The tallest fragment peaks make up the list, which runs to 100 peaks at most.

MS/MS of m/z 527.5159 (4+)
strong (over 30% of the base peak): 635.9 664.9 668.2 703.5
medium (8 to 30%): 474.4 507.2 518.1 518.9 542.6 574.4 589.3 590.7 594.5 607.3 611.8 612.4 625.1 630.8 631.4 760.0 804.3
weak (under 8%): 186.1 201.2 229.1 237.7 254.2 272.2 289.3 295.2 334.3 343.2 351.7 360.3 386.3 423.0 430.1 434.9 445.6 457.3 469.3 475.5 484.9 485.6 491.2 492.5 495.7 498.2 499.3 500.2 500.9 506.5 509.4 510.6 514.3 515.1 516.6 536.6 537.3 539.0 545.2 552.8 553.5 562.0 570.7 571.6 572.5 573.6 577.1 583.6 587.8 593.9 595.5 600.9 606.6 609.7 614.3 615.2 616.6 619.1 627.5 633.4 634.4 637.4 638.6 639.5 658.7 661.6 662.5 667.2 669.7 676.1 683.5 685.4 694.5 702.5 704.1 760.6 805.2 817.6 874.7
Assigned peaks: 289.3 is y2 +NR | 360.3 is y3 +A | 474.4 is y4 +N | 589.3 is y5 +D | 702.5 is y6 +L | 518.1 is b8²⁺ | 668.2 is b11²⁺ +LEG | 703.5 is b12²⁺ +A | 760.0 is b13²⁺ +L | 507.2 is b13³⁺ | 607.3 is b16³⁺ +DNA | 630.8 is b10-H2O²⁺ or b10-NH3²⁺ | 475.5 is y4+i
Sequence: KYETDIRELEGALDNANR
Conf.: very high, 99%
Could also be: n/a
Chemical formula: C88H143N27O33
Precursor mass error: +0.2 ppm
Cleavages seen: 7 of 17
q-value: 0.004
Protein: Paramyosin (CGI_10001653, K1QTC1)
Residues: 597-614
Organism: Magallana gigas
Precursor neutral mass: 2106.034 Da

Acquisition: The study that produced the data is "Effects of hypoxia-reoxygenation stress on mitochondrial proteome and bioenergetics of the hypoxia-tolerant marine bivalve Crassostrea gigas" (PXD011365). Source organism: Magallana gigas. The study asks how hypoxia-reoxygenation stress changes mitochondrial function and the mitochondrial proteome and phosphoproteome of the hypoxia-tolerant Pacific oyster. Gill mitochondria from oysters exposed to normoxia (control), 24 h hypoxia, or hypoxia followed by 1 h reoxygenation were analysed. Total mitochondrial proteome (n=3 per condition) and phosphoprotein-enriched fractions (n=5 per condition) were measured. Experimental condition: material: gill mitochondria. Protease: trypsin. Frag. method: CID. Fragment tolerance: 0.5 m/z.